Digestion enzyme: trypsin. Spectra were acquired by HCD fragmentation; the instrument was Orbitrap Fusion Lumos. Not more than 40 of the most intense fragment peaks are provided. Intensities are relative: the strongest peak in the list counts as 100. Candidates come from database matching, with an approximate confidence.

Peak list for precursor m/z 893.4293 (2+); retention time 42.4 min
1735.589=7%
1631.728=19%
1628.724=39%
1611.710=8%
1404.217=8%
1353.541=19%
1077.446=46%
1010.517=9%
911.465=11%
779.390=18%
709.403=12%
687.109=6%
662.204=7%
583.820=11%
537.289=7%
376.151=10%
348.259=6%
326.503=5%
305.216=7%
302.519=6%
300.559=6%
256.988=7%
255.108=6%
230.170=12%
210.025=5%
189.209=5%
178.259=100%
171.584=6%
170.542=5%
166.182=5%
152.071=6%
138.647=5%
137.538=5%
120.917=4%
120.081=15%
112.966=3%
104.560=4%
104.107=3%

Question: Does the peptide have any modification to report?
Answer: Yes, it has acetylation on the N-terminus and a TMTpro tag on K12.

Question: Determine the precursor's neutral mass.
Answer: That works out to 1784.844 Da: (m/z − 1.00728) × 2.

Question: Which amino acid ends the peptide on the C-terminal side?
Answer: Lysine, written K.

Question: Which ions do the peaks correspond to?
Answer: {"709.403": "y3", "911.465": "y5", "583.820": "y7++", "779.390": "y10++", "376.151": "b3", "1077.446": "b9", "120.081": "imm. F", "305.216": "whole tag"}

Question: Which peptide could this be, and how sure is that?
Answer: {"(ac)-ADFEDRVSDEEK(tmtpro)": "near certain"}

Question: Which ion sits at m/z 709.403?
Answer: That peak, m/z 709.403, is y3: the last 3 residues (EEK), charge 1+.

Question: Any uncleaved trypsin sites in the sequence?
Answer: Yes: after R6 (1 in all).

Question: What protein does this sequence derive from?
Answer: F-actin-capping protein subunit alpha-1 (Capza1, P47753), residues 2 to 13.

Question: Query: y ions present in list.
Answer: y3, y5, y7 and y10.